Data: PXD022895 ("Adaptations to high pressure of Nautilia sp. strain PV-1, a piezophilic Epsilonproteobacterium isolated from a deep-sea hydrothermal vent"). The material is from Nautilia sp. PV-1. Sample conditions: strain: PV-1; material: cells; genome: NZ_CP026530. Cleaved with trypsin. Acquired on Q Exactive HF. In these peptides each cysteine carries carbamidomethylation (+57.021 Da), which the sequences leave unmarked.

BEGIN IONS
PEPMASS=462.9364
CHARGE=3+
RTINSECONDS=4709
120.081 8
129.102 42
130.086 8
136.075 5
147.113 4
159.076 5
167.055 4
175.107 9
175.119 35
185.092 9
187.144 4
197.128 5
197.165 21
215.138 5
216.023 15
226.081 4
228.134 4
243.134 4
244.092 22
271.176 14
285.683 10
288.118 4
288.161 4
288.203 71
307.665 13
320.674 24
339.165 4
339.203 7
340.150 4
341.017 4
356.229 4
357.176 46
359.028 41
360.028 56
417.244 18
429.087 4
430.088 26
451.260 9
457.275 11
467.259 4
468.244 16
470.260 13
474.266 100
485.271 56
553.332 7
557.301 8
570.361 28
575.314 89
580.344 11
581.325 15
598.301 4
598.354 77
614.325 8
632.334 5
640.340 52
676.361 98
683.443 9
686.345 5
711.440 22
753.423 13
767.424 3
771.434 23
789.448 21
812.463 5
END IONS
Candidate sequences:
1) KINELLTTGEIR	firm, 99%
Modified residues: none
Molecular formula: C60H107N17O20
Precursor error: -0.3 ppm
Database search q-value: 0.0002
Source protein: Flagellar protein FliL (fliL, B9L9R9)
Order not shown by the fragments: K1-N3
Matched peaks: 175.119 y(1); 288.203 y(2); 417.244 y(3); 474.266 y(4); 575.314 y(5); 288.161 y(5) 2+; 676.361 y(6); 789.448 y(7); 356.229 b(3); 485.271 b(4); 598.354 b(5); 711.440 b(6); 457.275 b(8) 2+; 271.176 y(2)-NH3; 557.301 y(5)-H2O; 771.434 y(7)-H2O; 339.203 b(3)-NH3; 467.259 b(4)-H2O; 468.244 b(4)-NH3; 580.344 b(5)-H2O; 581.325 b(5)-NH3; 570.361 a(5); 683.443 a(6); 159.076 int. TG; 187.144 int. LT-CO; 197.128 int. LT-H2O; 215.138 int. LT; 226.081 int. NE-H2O; 228.134 int. IN; 243.134 int. EL; 244.092 int. NE; 288.118 int. TGE; 339.165 int. INE-H2O; 357.176 int. INE; 470.260 int. INEL